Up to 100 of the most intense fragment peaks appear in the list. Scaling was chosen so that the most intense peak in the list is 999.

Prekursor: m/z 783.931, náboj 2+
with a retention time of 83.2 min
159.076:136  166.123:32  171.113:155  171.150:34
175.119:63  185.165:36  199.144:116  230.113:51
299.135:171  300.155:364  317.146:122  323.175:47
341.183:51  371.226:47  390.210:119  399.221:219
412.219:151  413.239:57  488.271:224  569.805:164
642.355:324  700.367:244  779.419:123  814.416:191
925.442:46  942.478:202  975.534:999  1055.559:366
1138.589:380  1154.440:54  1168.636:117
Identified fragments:
171.113	b2
175.119	y1
300.155	b3
371.226	a4
399.221	b4
413.239	internal AEVI
700.367	y6
814.416	y7
925.442	y8-NH3
942.478	y8
1055.559	y9
1168.636	y10
Plausible peptides:
  VAEVILQNPQQATR | 99%
Mods: none
Elemental formula: C67H115N21O22
Backbone bonds with an ion: 8 of 13
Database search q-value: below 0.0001
Source protein: HTH-type transcriptional regulator HexR (hexR, O68281)
Location: 22-35
Observed mass: 1565.847 Da
Order not shown by the fragments: V1-A2, P9-T13

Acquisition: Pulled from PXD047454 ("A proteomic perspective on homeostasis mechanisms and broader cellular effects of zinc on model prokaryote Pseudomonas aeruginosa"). Sample: Pseudomonas aeruginosa PAO1. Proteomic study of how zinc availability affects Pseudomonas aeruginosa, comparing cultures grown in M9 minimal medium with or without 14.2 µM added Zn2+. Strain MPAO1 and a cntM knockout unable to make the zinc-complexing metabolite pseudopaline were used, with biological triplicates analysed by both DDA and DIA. Sample conditions: material: cells; medium: M9 minimal medium; time: 16 h (mid-log phase). Cleavage enzyme: trypsin. Instrument for these spectra: Q Exactive.